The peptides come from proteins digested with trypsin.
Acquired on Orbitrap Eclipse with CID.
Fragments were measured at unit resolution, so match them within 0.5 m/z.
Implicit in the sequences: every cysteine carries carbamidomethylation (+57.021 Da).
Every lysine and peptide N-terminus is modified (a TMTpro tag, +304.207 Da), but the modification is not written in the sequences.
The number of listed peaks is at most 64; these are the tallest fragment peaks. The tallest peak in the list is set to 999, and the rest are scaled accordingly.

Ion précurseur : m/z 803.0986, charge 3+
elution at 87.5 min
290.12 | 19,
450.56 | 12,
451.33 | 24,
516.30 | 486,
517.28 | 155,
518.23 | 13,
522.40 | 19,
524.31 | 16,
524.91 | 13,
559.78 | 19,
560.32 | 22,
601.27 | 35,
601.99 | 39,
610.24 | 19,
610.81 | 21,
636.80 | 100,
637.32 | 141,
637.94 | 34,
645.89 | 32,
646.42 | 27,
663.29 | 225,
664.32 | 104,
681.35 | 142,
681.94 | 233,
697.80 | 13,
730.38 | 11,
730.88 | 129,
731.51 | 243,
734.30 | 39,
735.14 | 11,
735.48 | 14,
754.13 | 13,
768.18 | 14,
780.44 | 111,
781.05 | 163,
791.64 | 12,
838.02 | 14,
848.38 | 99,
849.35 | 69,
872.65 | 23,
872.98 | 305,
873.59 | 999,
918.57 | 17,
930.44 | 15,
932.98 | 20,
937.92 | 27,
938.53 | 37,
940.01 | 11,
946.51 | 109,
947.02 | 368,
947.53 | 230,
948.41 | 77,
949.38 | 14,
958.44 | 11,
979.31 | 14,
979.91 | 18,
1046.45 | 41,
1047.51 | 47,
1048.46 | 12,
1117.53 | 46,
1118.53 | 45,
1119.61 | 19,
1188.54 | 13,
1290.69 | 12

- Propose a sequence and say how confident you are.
  - LAATGTVEATAAVVNAFPEDR: 99%

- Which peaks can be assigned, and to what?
  516.30: y4
663.29: y5
734.30: y6
848.38: y7
947.53: y8
1046.45: y9
1117.53: y10
560.32: b3
1047.51: b8
730.88: b13^2
780.44: b14^2
872.98: b16^2
947.02: b17^2
601.27: b10-18^2
517.28: y4 13C
664.32: y5 13C
735.14: y6 13C
849.35: y7 13C
948.41: y8 13C
1048.46: b8 13C

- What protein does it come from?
  Zinc protease (KY5_5974, A0A291QHB9), residues 412 to 432.

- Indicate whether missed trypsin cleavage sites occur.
  No site was missed.